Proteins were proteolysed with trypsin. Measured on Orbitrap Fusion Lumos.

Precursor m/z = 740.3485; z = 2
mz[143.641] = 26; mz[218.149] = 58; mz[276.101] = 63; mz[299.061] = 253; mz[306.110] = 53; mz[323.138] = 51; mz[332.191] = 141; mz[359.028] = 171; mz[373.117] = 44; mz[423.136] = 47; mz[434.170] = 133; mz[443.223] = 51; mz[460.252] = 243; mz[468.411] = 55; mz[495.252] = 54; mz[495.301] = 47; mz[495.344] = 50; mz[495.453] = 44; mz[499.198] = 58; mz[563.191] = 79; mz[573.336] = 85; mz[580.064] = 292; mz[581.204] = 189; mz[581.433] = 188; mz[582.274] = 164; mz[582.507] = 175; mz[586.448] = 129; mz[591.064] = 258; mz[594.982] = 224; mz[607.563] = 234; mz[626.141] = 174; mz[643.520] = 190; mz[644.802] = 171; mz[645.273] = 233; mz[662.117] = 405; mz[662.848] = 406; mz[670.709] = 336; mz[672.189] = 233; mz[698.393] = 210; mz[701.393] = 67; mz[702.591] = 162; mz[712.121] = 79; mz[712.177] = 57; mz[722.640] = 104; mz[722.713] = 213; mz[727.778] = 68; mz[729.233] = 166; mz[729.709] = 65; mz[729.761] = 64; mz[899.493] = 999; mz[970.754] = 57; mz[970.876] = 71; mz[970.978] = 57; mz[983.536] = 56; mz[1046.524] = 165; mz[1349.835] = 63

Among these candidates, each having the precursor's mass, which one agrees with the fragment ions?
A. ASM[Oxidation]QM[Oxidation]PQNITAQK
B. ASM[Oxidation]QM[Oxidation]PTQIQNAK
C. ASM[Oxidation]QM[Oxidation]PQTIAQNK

Candidate B.

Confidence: 0.99
Explained peaks:
mz,ion
218.149,y(2)
306.110,b(3)
332.191,y(3)
423.136,int M[Oxidation]QM[Oxidation]
434.170,b(4)
443.223,y(4)-17
460.252,y(4)
563.191,b(5)-18
573.336,y(5)
581.204,b(5)
701.393,y(6)
899.493,y(8)
1046.524,y(9)